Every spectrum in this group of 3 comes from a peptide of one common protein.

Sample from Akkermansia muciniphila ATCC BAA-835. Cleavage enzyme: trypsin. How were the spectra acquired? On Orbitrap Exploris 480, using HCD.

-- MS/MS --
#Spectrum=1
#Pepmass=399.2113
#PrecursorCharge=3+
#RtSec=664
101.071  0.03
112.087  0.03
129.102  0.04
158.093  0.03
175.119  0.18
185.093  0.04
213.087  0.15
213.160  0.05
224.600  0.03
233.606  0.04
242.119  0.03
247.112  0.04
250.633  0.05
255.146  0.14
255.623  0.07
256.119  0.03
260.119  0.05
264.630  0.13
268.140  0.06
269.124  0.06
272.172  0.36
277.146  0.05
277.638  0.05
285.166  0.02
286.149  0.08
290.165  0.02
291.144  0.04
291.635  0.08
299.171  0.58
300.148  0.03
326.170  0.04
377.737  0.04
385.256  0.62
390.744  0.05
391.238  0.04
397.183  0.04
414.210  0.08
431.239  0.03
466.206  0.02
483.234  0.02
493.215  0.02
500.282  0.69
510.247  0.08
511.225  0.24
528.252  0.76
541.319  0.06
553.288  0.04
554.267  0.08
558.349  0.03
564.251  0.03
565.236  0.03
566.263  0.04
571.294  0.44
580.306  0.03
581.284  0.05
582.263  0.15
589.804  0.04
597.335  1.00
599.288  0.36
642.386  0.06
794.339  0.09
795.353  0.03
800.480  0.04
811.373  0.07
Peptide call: QRENAPDIPR, 99%
Explained peaks:
101.07 a1
112.09 Imm-R-NH3
158.09 y1-NH3
175.12 y1
185.09 int PD-CO
213.09 int PD
255.15 y2-NH3
255.62 b4-H2O++
256.12 b4-NH3++
264.63 b4++
268.14 b2-NH3
272.17 y2
285.17 b2
286.15 int RE
290.17 y5-H2O++
291.14 b5-H2O++
291.64 b5-NH3++
299.17 y5++
300.15 b5++
326.17 int PDI
385.26 y3
397.18 b3-NH3
414.21 b3
500.28 y4
510.25 b4-H2O
511.23 b4-NH3
528.25 b4
571.29 a5
580.31 y5-NH3
581.28 b5-H2O
582.26 b5-NH3
597.34 y5
599.29 b5
794.34 b7-NH3
811.37 b7

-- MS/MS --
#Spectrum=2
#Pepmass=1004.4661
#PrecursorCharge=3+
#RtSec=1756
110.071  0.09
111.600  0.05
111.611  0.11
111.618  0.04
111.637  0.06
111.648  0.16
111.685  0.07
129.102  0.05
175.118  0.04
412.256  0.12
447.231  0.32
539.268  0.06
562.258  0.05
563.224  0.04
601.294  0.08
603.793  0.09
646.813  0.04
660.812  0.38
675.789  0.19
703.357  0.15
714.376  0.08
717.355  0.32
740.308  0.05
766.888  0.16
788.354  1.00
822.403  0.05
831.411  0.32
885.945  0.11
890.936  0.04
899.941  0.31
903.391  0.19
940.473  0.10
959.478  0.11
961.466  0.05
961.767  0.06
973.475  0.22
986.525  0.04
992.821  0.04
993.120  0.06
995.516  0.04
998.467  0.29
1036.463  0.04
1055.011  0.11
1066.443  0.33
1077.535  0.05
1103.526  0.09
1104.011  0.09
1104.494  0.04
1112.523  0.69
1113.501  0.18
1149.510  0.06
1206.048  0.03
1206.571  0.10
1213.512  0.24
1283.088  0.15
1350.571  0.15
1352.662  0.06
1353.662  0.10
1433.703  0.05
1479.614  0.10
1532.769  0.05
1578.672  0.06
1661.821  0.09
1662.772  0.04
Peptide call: ESLRDLPEHENIVEHFYDPEDQGSR, 98%
Explained peaks:
110.07 Imm-H
175.12 y1
447.23 y4
539.27 b9++
562.26 y5
563.22 int HFYD
601.29 b5
603.79 b10++
660.81 b11++
675.79 y11++
714.38 b6
717.36 b12++
740.31 y12++
766.89 b13++
788.35 y7
822.40 b14-H2O++
831.41 b14++
890.94 b15-H2O++
899.94 b15++
940.47 b8
973.48 b16++
998.47 prec-H2O+++
1036.46 y17++
1055.01 b17++
1066.44 y9
1077.54 b9
1104.01 b18-NH3++
1112.52 b18++
1149.51 y19++
1206.05 y20++
1206.57 b10
1213.51 y10
1283.09 b21++
1350.57 y11
1433.70 b12
1479.61 y12
1532.77 b13
1578.67 y13
1661.82 b14

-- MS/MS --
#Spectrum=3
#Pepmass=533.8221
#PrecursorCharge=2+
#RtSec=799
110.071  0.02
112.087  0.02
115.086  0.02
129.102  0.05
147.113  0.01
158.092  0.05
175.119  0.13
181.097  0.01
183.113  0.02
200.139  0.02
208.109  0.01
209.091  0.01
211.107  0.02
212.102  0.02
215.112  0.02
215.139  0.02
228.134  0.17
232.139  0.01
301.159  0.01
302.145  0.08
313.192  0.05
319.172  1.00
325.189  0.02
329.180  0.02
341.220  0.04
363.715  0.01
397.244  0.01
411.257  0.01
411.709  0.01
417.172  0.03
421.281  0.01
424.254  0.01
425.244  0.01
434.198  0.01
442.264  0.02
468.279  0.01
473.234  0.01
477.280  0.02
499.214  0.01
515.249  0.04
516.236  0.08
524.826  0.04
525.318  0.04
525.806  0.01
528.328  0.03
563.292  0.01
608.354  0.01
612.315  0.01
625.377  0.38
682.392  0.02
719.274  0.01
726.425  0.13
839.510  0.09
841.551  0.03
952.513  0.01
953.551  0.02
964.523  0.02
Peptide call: LNLTPPQKR, 99%
Explained peaks:
112.09 Imm-R-NH3
158.09 y1-NH3
175.12 y1
200.14 a2
211.11 b2-NH3
215.14 int LT
228.13 b2
313.19 y5++
329.18 int NLT
341.22 b3
363.72 y6++
411.26 y7-H2O++
424.25 b4-H2O
425.24 b4-NH3
442.26 b4
468.28 y8-H2O++
477.28 y8++
528.33 y4
608.35 y5-NH3
625.38 y5
726.43 y6
839.51 y7
953.55 y8

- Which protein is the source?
  Uncharacterized protein (Amuc_0352, B2UMY5).

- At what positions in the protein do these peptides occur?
  ESLRDLPEHENIVEHFYDPEDQGSR (19-43), QRENAPDIPR (92-101), LNLTPPQKR (266-274).

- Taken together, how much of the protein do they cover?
  Residues covered: 44; residues in the protein: 276; coverage: 16%.